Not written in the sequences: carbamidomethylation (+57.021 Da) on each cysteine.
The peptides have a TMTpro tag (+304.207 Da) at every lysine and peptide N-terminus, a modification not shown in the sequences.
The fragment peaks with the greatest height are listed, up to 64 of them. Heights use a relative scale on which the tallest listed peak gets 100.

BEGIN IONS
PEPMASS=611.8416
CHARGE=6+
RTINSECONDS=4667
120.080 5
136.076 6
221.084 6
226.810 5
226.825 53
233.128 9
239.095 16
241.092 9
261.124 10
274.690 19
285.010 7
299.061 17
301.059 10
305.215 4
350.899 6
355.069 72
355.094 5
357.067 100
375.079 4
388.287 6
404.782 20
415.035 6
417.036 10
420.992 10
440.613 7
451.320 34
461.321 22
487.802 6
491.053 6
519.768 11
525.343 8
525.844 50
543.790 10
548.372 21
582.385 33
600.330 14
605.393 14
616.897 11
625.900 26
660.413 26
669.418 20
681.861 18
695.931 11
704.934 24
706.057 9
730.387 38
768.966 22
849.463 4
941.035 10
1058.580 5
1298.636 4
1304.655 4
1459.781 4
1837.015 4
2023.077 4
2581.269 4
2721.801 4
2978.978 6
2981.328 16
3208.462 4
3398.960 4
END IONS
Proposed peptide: AKIELSSAQQTDVNLPYITADATGPK + a sodium ion in place of a proton (+21.982 Da) (site open)
Est. probability: 90%
Fragment matches: Imm-Y at 136.08, internal PY-CO at 233.13, internal PY at 261.12, y2 2+ at 274.69, intact tag at 305.22, b2 2+ at 404.78, y1 at 451.32, b3 2+ at 461.32, b4 2+ at 525.84, y8 2+ at 543.79, y2 at 548.37, b5 2+ at 582.39, y9 2+ at 600.33, y3 at 605.39, b6-H2O 2+ at 616.90, b6 2+ at 625.90, b7-H2O 2+ at 660.41, b7 2+ at 669.42, y10 2+ at 681.86, b8-H2O 2+ at 695.93, b8 2+ at 704.93, y11 2+ at 730.39, b9 2+ at 768.97, b12 2+ at 941.04, y11 at 1459.78

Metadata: Proteins were proteolysed with trypsin. The measurements were made on Orbitrap Fusion Lumos.